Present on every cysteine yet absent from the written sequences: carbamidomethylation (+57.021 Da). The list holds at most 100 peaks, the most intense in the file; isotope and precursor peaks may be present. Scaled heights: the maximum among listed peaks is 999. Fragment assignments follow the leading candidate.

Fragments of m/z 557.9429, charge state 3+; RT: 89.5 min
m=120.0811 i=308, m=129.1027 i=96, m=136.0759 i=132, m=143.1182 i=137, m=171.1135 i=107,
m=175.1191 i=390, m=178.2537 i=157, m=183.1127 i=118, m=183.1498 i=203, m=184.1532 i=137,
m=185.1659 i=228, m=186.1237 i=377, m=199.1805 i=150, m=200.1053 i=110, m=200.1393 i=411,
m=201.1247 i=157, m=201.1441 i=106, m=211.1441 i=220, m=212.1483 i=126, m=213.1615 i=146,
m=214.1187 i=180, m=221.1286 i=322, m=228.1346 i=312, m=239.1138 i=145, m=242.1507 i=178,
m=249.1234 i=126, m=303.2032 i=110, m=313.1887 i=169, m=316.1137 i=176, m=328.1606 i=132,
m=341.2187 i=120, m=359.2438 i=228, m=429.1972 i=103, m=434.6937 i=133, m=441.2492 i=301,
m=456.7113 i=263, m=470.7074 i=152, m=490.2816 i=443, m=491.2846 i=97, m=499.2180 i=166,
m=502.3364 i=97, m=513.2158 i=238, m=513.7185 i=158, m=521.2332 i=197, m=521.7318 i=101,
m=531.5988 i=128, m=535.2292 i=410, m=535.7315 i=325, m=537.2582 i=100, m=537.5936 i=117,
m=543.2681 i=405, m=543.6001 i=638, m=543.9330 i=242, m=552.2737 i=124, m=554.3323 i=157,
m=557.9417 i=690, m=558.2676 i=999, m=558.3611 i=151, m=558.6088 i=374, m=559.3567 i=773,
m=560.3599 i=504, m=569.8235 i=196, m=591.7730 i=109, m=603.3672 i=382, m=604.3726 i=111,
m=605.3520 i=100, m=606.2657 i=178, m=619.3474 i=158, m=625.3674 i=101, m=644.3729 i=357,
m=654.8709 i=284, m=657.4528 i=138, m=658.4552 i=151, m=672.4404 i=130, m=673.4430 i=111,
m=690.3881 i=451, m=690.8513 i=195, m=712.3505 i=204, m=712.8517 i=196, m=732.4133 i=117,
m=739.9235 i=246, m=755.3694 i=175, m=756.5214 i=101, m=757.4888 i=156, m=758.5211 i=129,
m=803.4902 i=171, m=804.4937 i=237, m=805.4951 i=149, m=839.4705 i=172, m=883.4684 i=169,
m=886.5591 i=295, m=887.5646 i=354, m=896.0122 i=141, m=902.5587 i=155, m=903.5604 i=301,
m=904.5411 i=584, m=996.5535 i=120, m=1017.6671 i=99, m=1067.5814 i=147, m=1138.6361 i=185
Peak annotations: immonium F 120.0811; y1 175.1191; a2 221.1286; b2 249.1234; y3 359.2438; y4 490.2816; y4 isotope 491.2846; precursor-17^3+ 552.2737; precursor^3+ 557.9417; y5 603.3672; y5 isotope 604.3726; y10^2+ 606.2657; y12^2+ 712.3505; y12^2+ isotope 712.8517; y6 732.4133
Matches:
#1 TFVIPTNEELMIAR with a calcium ion in place of two protons (+37.947 Da); the site is not settled [fairly confident, 90%]

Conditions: Organism(s): Moorella thermoacetica ATCC 39073. Recorded for this sample: strain: ATCC 39073. Digested with trypsin. Fragmentation by HCD; spectra measured on Orbitrap Fusion Lumos.